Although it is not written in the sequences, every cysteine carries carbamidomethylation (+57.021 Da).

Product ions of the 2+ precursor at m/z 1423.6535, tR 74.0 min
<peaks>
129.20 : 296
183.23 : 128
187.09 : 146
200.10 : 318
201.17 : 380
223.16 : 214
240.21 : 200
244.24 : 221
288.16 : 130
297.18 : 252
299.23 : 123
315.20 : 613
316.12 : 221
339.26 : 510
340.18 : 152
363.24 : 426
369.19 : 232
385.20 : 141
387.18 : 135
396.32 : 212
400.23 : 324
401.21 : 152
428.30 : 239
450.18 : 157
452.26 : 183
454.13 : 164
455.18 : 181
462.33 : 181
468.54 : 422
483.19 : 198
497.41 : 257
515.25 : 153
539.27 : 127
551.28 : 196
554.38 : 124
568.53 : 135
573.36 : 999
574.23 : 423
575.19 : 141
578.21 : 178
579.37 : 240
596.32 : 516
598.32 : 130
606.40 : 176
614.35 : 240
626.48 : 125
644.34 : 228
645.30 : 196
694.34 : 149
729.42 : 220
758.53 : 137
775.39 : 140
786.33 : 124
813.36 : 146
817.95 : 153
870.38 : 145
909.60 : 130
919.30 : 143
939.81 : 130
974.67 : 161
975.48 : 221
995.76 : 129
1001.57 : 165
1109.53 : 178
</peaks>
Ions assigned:
y3+: 363.24
y5+: 573.36
y6+: 644.34
y7+: 758.53
b2+: 201.17
b3+: 315.20
b4+: 428.30
b5+: 515.25
b6+: 614.35
b8+: 813.36
b3-H2O+: 297.18
b6-H2O+: 596.32
a4+: 400.23
y5+ isotope: 574.23
Possible peptides:
1. AENISVAQYCQM[+15.9949]ANYLSENAPLKES, 90%
Modified residues: oxidation on M12; Calculated monoisotopic mass: 2845.2899 Da; Precursor mass error: +0.9 ppm

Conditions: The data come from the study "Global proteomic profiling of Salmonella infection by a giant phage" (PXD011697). The sample was prepared from Salmonella phage SPN3US. Sample details: material: cells; medium: M9CA medium with glucose. Digest: trypsin. Tandem mass spectra were obtained on Orbitrap Fusion Lumos. Fragment tolerance: 0.5 m/z.